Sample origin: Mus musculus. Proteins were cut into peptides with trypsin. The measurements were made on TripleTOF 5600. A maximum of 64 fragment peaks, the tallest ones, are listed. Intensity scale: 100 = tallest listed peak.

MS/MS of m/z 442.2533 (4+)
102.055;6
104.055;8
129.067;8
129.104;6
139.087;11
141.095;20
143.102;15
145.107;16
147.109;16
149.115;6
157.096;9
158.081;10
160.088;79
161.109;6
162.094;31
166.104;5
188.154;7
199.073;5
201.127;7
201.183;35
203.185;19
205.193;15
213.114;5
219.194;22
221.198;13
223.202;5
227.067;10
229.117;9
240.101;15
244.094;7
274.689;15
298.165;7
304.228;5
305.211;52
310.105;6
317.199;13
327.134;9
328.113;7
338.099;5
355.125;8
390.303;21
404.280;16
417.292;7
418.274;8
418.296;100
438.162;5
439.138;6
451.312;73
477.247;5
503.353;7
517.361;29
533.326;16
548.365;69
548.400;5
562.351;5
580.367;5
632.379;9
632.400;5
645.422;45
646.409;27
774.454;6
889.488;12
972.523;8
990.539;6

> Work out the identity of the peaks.
| m/z | ion |
|---|---|
| 451.312 | y1 +K[iTRAQ8plex] |
| 548.365 | y2 +P |
| 274.689 | y2 2+ |
| 645.422 | y3 +P |
| 418.296 | b1 +[iTRAQ8plex]-I |
| 517.361 | b2 +V |
| 646.409 | b3 +E |
| 774.454 | b4 +Q |
| 889.488 | b5 +D |
| 990.539 | b6 +T |
| 972.523 | b6-H2O |
| 390.303 | a1 |
| 102.055 | Imm-E |
| 104.055 | Imm-M |
| 305.211 | intact tag |

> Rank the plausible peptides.
[iTRAQ8plex]-IVEQDTMPPK[iTRAQ8plex] (99%)

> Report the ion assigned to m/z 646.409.
The peak at m/z 646.409 is assigned to b3, which represents the first 3 residues (IVE), charge 1+.

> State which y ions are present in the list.
y1, y2 and y3.

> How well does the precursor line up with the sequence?
Expected m/z 442.2549; deviation -3.6 ppm.